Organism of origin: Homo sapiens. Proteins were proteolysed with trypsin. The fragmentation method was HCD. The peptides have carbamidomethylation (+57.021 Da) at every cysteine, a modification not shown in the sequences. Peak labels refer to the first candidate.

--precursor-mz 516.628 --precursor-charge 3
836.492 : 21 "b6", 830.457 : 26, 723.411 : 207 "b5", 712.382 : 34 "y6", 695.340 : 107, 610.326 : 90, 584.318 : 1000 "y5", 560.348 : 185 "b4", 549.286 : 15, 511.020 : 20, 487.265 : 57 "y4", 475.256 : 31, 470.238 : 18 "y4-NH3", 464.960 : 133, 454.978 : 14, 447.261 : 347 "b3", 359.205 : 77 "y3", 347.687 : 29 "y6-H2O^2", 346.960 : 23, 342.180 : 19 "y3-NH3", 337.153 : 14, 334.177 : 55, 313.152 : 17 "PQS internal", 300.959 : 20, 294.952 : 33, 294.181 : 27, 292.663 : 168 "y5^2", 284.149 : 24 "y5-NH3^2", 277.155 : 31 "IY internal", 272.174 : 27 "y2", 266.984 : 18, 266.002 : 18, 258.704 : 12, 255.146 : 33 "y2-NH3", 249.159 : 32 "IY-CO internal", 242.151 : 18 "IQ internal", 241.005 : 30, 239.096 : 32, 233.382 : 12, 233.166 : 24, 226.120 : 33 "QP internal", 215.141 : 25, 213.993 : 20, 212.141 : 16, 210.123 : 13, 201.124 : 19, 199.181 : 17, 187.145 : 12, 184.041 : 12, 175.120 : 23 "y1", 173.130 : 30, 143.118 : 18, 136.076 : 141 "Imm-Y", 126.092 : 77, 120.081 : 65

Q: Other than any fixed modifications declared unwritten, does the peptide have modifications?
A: Yes: acetylation on the N-terminus.

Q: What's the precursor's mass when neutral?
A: With 1.00728 as the proton mass, (m/z − 1.00728) × 3 = 1546.862 Da.

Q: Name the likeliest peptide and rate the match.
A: [Acetyl]-LYKIYIQPQSPR - 0.99

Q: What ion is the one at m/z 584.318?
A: The peak at m/z 584.318 is the ion y5, which here means the last 5 residues (PQSPR), charge 1+.

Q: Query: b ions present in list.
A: b3, b4, b5 and b6.

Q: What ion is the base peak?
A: For m/z 584.318, the assignment is y5: the last 5 residues (PQSPR), charge 1+.

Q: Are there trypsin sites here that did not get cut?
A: The chain stayed uncut after K3, which makes 1.